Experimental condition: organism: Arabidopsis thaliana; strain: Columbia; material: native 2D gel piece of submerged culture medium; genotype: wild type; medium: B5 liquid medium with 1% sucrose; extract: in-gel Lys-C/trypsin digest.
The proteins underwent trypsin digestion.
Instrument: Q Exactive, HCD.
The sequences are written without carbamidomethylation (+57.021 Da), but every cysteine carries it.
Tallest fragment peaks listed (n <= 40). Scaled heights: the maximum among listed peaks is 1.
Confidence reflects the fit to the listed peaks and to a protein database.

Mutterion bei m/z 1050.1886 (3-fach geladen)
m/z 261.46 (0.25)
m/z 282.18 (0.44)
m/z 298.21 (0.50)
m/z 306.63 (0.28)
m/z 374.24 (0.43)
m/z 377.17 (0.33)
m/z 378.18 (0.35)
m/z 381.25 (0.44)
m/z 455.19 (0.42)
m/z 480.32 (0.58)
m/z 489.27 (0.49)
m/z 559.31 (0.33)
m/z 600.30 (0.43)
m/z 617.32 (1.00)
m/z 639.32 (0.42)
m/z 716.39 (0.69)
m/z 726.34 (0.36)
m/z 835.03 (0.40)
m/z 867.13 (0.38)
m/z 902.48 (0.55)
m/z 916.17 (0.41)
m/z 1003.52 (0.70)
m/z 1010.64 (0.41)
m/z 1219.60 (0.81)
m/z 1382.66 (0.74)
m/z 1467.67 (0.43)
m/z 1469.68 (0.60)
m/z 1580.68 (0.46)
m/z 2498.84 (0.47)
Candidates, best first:
1) VVVSLPNENLASAAADQSYTDTWVQDNIK (confidence 0.90)
PTMs: none
Explained intensity: 59%
Cleavages seen: 10 of 28
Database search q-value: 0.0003
Precursor neutral mass: 3147.544 Da
Ions assigned: 617.32: y5 | 1219.60: y10 | 1382.66: y11 | 1003.52: y8 | 716.39: y6 | 1469.68: y12 | 480.32: b5-H2O | 902.48: y7 | 298.21: b3 | 489.27: y4 | 374.24: y3 | 600.30: y5-NH3 | 455.19: internal-PNEN | 726.34: y12-H2O++